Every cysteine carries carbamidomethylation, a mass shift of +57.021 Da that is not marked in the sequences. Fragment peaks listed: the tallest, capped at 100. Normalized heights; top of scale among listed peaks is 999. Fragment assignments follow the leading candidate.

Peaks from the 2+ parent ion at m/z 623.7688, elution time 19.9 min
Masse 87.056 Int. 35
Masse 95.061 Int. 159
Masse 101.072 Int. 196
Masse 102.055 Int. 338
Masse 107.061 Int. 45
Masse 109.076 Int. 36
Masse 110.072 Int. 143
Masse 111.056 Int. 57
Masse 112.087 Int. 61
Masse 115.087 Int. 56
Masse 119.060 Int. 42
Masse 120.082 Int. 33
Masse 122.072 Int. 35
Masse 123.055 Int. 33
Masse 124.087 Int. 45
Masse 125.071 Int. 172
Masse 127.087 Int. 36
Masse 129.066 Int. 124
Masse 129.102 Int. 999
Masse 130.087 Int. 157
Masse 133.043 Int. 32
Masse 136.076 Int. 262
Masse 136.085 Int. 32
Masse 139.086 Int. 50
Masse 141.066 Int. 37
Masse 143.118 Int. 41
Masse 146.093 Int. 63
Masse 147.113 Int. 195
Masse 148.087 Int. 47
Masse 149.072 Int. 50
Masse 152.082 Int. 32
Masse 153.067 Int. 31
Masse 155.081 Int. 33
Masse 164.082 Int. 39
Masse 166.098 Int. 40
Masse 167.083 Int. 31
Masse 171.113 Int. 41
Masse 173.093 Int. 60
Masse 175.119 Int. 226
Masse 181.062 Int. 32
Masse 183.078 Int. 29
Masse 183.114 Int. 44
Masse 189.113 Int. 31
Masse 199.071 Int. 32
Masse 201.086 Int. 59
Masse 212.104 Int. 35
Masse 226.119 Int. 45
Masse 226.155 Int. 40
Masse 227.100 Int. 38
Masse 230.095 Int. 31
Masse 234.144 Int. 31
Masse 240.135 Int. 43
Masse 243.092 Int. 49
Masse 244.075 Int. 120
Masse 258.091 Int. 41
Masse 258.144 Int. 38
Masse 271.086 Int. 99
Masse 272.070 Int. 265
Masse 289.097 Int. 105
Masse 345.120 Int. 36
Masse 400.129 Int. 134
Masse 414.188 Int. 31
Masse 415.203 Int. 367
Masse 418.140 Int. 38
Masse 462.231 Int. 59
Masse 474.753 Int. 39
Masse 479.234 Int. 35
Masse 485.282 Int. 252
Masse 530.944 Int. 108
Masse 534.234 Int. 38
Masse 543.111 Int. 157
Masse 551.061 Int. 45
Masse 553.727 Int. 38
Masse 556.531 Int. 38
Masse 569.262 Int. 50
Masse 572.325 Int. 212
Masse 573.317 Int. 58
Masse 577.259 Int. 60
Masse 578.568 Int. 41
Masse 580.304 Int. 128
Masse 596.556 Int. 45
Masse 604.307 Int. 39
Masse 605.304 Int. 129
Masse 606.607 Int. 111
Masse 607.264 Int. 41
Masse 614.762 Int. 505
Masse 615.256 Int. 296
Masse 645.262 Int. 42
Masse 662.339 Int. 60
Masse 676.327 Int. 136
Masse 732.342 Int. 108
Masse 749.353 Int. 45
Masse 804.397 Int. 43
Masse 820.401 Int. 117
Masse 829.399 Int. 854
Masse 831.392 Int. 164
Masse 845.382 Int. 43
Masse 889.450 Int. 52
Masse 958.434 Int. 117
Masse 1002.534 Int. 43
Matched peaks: y1 +R (175.12), y4 +PNV (485.28), y6 +CS (732.34), y7 +P (829.40), y7 2+ (415.20), y8 +E (958.43), b2 +QC (289.10), b3 +E (418.14), b2-H2O (271.09), b2-NH3 (272.07), b3-H2O (400.13), a1 (101.07), precursor-H2O 2+ (614.76), precursor-NH3 2+ (615.26), imm(N) (87.06), imm(E) (102.06), imm(R-NH3) (112.09), imm(C(cam)) (133.04)
Possible sequences: {"QCEPCSPNVR": "firm, 99%"}
Modifications: only the fixed ones | Formula: C48H79N17O18S2 | Precursor error: +0.0 ppm | Matched intensity: 39% | Precursor neutral mass: 1245.523 Da | Stretches of unproven order: Q1-C2, C5-S6, P7-V9

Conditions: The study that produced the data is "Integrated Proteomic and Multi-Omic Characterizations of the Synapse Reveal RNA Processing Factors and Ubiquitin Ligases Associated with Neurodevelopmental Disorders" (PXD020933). Species in the dataset: Homo sapiens and Mus musculus. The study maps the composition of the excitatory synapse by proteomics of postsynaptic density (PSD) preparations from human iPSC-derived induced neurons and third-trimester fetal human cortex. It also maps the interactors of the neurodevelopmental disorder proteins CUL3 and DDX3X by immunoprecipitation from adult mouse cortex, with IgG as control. The sample: strain: hiPSC-derived induced neurons; material: induced neurons; time: 3 weeks; extract: postsynaptic density fraction. Enzyme: trypsin. Mass spectrometer Q Exactive, fragmentation HCD.